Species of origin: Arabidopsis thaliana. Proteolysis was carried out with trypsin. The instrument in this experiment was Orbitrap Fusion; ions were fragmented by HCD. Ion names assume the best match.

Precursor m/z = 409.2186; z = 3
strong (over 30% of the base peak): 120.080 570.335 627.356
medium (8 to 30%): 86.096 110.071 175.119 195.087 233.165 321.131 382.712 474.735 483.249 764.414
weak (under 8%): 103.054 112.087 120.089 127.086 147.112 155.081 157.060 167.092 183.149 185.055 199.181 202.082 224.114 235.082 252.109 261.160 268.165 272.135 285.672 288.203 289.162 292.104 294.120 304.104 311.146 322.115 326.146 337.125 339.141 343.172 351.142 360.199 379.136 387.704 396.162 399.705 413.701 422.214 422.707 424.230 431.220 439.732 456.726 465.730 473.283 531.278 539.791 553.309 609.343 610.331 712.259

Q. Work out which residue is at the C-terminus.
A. Arginine (R)

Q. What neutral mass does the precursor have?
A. 1224.634 Da, found by subtracting 1.00728 from the m/z and multiplying the difference by 3.

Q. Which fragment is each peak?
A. {"imm(L/I)": 86.096, "imm(H)": 110.071, "imm(R-NH3)": 112.087, "imm(F)": 120.080, "int. GP-CO": 127.086, "int. GP": 155.081, "int. HG-CO": 167.092, "y1": 175.119, "int. HG": 195.087, "int. SN": 202.082, "int. NH-CO": 224.114, "a2": 233.165, "int. NH": 252.109, "b2": 261.160, "int. GPL": 268.165, "y2-NH3": 272.135, "y5++": 285.672, "y2": 289.162, "int. SNH-H2O": 321.131, "int. SNH": 339.141, "y3-NH3": 343.172, "y3": 360.199, "y7++": 382.712, "int. SNHG": 396.162, "y8-NH3++": 431.220, "y8++": 439.732, "y4": 473.283, "y9-NH3++": 474.735, "y9++": 483.249, "y10-NH3++": 531.278, "y10++": 539.791, "y5-NH3": 553.309, "y5": 570.335, "y6-NH3": 610.331, "y6": 627.356, "y7": 764.414}

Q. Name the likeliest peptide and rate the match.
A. FLSNHGPLANR
Estimated probability: 99%
Close rivals: none close

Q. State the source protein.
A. Large ribosomal subunit protein uL16x (RPL10C, Q93W22), residues 199 to 209; it is shared, with other genes numbering 1.

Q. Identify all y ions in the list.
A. y1, y2, y3, y4, y5, y6, y7, y8, y9 and y10.

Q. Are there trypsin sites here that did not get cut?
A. Zero.